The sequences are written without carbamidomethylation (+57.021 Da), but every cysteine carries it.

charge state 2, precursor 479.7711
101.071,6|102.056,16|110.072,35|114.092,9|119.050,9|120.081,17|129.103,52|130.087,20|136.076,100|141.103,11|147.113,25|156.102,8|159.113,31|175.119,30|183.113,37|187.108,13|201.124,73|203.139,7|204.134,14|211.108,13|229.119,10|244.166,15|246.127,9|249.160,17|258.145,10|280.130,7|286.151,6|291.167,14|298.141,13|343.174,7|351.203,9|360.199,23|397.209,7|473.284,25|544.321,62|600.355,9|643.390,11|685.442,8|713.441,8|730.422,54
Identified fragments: 101.071 immonium Q, 102.056 a1, 159.113 internal VS-CO, 175.119 y1, 187.108 internal VS, 201.124 a2, 211.108 b2-H2O, 229.119 b2, 258.145 internal SVA, 286.151 y2-NH3, 298.141 b3-H2O, 343.174 y3-NH3, 360.199 y3, 397.209 b4-H2O, 473.284 y4, 544.321 y5, 643.390 y6, 730.422 y7
Best match: EVSVALGQR
Reliability: 99%
Calculated monoisotopic mass: 957.5243 Da; Explained intensity: 48%; Backbone bonds with an ion: 6 of 8; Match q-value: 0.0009; Source protein: Immmunoglobulin lambda light chain variable region (IGL, A0A0A1E4U0); Residues: 28-36; Precursor neutral mass: 957.528 Da; Peptide ends: one end was not made by the enzyme; Order not shown by the fragments: E1-V2, G7-Q8

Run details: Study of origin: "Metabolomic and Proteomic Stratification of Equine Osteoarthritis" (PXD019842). Sample source (organism): Equus caballus. Recorded for this sample: material: synovial fluid; extract: ProteoMiner depleted. Digestion of the proteins employed trypsin. Source instrument: Q Exactive.